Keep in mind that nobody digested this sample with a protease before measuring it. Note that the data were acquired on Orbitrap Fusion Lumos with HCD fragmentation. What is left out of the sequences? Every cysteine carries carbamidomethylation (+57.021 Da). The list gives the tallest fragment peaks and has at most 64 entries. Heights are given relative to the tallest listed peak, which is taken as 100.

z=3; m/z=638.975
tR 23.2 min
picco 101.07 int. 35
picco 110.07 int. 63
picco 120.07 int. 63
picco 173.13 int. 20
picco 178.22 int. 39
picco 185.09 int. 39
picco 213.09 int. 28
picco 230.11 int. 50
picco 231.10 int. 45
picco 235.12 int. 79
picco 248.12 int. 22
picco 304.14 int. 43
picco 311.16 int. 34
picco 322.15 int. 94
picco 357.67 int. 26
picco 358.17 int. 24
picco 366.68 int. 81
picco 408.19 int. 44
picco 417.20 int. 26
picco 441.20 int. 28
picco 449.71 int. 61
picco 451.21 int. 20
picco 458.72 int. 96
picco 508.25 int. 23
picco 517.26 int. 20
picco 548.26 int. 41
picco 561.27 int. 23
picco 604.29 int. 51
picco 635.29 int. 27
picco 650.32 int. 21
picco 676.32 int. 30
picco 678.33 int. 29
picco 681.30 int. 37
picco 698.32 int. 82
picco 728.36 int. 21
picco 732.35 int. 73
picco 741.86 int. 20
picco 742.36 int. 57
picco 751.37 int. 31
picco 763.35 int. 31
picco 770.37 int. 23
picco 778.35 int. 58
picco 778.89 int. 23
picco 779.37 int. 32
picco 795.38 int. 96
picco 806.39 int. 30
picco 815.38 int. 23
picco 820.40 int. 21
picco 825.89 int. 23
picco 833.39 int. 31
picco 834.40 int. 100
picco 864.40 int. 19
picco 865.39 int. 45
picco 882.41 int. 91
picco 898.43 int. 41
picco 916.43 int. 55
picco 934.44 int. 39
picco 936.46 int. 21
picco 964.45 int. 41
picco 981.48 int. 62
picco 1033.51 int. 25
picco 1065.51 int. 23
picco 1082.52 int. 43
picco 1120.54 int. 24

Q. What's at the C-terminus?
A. Threonine (T).

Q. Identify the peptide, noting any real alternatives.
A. SPHPGQQTTVSPHQGQQT
Conf.: 99%

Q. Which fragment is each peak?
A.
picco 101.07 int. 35 [immonium Q]
picco 110.07 int. 63 [immonium H]
picco 120.07 int. 63 [y1]
picco 173.13 int. 20 [?]
picco 178.22 int. 39 [?]
picco 185.09 int. 39 [b2]
picco 213.09 int. 28 [?]
picco 230.11 int. 50 [y2-H2O]
picco 231.10 int. 45 [y2-NH3]
picco 235.12 int. 79 [PH internal]
picco 248.12 int. 22 [y2]
picco 304.14 int. 43 [b3-H2O]
picco 311.16 int. 34 [?]
picco 322.15 int. 94 [b3]
picco 357.67 int. 26 [b7-H2O(2+)]
picco 358.17 int. 24 [?]
picco 366.68 int. 81 [b7(2+)]
picco 408.19 int. 44 [b8-H2O(2+)]
picco 417.20 int. 26 [b8(2+)]
picco 441.20 int. 28 [?]
picco 449.71 int. 61 [?]
picco 451.21 int. 20 [HQGQ internal]
picco 458.72 int. 96 [b9-H2O(2+)]
picco 508.25 int. 23 [b10-H2O(2+)]
picco 517.26 int. 20 [b10(2+)]
picco 548.26 int. 41 [PHQGQ internal]
picco 561.27 int. 23 [y5]
picco 604.29 int. 51 [b6]
picco 635.29 int. 27 [?]
picco 650.32 int. 21 [?]
picco 676.32 int. 30 [PHQGQQ internal]
picco 678.33 int. 29 [?]
picco 681.30 int. 37 [y6-NH3]
picco 698.32 int. 82 [y6]
picco 728.36 int. 21 [?]
picco 732.35 int. 73 [b7]
picco 741.86 int. 20 [b14(2+)]
picco 742.36 int. 57 [?]
picco 751.37 int. 31 [?]
picco 763.35 int. 31 [?]
picco 770.37 int. 23 [b15(2+)]
picco 778.35 int. 58 [y7-NH3]
picco 778.89 int. 23 [?]
picco 779.37 int. 32 [?]
picco 795.38 int. 96 [y7]
picco 806.39 int. 30 [?]
picco 815.38 int. 23 [b8-H2O]
picco 820.40 int. 21 [?]
picco 825.89 int. 23 [b16-NH3(2+)]
picco 833.39 int. 31 [b8]
picco 834.40 int. 100 [b16(2+)]
picco 864.40 int. 19 [y8-H2O]
picco 865.39 int. 45 [y8-NH3]
picco 882.41 int. 91 [y8]
picco 898.43 int. 41 [b17(2+)]
picco 916.43 int. 55 [b9-H2O]
picco 934.44 int. 39 [b9]
picco 936.46 int. 21 [?]
picco 964.45 int. 41 [y9-NH3]
picco 981.48 int. 62 [y9]
picco 1033.51 int. 25 [b10]
picco 1065.51 int. 23 [y10-NH3]
picco 1082.52 int. 43 [y10]
picco 1120.54 int. 24 [b11]

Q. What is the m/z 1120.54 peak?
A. That's b11 at m/z 1120.54, in other words the first 11 residues (SPHPGQQTTVS), charge 1+.

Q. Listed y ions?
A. y1, y2, y5, y6, y7, y8, y9 and y10.

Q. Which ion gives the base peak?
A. Ion: b16(2+). m/z: 834.40. Corresponds to the first 16 residues (SPHPGQQTTVSPHQGQ), charge 2+.